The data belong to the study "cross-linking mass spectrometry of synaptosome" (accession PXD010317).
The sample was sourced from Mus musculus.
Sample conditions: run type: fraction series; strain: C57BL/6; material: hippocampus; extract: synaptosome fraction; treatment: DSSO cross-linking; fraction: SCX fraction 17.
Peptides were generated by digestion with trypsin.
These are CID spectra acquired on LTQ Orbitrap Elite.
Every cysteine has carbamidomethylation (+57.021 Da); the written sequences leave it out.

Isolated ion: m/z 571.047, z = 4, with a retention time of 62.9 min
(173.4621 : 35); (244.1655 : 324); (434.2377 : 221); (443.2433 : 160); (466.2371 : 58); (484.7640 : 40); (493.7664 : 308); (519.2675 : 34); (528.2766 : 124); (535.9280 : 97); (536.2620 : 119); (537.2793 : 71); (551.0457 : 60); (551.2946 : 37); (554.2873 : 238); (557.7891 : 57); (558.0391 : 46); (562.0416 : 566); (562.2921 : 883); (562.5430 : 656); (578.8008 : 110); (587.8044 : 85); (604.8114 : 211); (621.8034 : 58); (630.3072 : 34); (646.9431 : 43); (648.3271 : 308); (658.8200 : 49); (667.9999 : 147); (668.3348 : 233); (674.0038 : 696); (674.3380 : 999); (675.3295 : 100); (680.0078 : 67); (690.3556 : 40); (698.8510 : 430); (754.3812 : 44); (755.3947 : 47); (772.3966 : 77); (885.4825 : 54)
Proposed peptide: RQTLDASLTSTPPAEKPEDPK, highly likely
Mods: none
Cleavages seen: 6 of 20
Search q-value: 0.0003
Measured neutral mass: 2280.159 Da
Order not shown by the fragments: R1-S7, P12-D19, P20-K21
Fragment assignments: y2+ (244.1655), b8-H2O++ (434.2377), b8++ (443.2433), y13+++ (466.2371), b9-H2O++ (484.7640), b9++ (493.7664), b10-H2O++ (528.2766), b10++ (537.2793), y10++ (554.2873), b11-H2O++ (578.8008), b11++ (587.8044), y11++ (604.8114), y12++ (648.3271), b6-NH3+ (668.3348), b19+++ (680.0078), y13++ (698.8510), b7-H2O+ (754.3812), y14++ (755.3947), b7+ (772.3966), b8+ (885.4825)